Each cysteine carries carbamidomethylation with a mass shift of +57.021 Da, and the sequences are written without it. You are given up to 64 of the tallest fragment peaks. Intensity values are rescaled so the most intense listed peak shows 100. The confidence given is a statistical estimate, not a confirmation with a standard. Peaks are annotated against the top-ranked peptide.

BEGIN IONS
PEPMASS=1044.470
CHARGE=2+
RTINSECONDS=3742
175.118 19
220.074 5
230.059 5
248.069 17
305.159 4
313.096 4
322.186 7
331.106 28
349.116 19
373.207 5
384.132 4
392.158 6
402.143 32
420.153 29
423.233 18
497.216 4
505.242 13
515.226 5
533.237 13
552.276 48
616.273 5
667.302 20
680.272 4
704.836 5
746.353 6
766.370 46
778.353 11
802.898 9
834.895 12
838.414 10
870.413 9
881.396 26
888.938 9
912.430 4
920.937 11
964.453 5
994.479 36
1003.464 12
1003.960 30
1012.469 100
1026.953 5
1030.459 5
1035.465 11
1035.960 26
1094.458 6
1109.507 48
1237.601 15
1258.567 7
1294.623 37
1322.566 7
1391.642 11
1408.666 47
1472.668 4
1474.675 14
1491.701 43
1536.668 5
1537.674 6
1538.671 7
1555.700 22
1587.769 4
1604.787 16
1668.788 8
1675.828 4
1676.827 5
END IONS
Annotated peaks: 175.118 -> y1, 322.186 -> y2, 423.233 -> y3, 552.276 -> y4, 667.302 -> y5, 766.370 -> y6, 881.396 -> y7, 994.479 -> y8, 1109.507 -> y9, 1237.601 -> y10, 1294.623 -> y11, 1408.666 -> y12, 704.836 -> y12^2+, 1555.700 -> y13, 778.353 -> y13^2+, 1668.788 -> y14, 834.895 -> y14^2+, 870.413 -> y15^2+, 920.937 -> y16^2+, 964.453 -> y17^2+, 248.069 -> b2, 349.116 -> b3, 420.153 -> b4, 533.237 -> b5, 680.272 -> b6, 1094.458 -> b10, 1322.566 -> b12, 1536.668 -> b14, 305.159 -> y2-17, 1391.642 -> y12-17, 1491.701 -> y13-64, 1538.671 -> y13-17, 746.353 -> y13-64^2+, 1604.787 -> y14-64, 802.898 -> y14-64^2+, 1675.828 -> y15-64, 838.414 -> y15-64^2+, 888.938 -> y16-64^2+, 912.430 -> y16-17^2+, 230.059 -> b2-18, 331.106 -> b3-18, 402.143 -> b4-18, 515.226 -> b5-18, 616.273 -> b6-64, 1030.459 -> b10-64, 1258.567 -> b12-64, 1472.668 -> b14-64, 220.074 -> a2, 392.158 -> a4, 505.242 -> a5, 1012.469 -> prec-64^2+, 1035.465 -> prec-18^2+, 1035.960 -> prec-17^2+, 373.207 -> internal-STAL, 1537.674 -> b14 iso1, 1676.827 -> y15-64 iso1
Likeliest peptide: CSTALM[Oxidation]NGKDLDVDETFR (very high)
Mods: oxidation on M6 | Monoisotopic mass: 2086.9300 Da | Cleavages seen: 17 of 17 | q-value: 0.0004 | Neutral mass: 2086.925 Da | Stretches of unproven order: none

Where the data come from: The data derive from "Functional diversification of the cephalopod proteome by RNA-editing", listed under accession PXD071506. Organisms in this study: Homo sapiens and Doryteuthis pealeii. Multi-protease digestion for abundance proteomics, phosphopeptide enrichment, and solvent-shift protein stability assays; LC-MS/MS on an Orbitrap Exploris 480. The proteins underwent trypsin digestion. Run on Orbitrap Exploris 480, fragmented with HCD.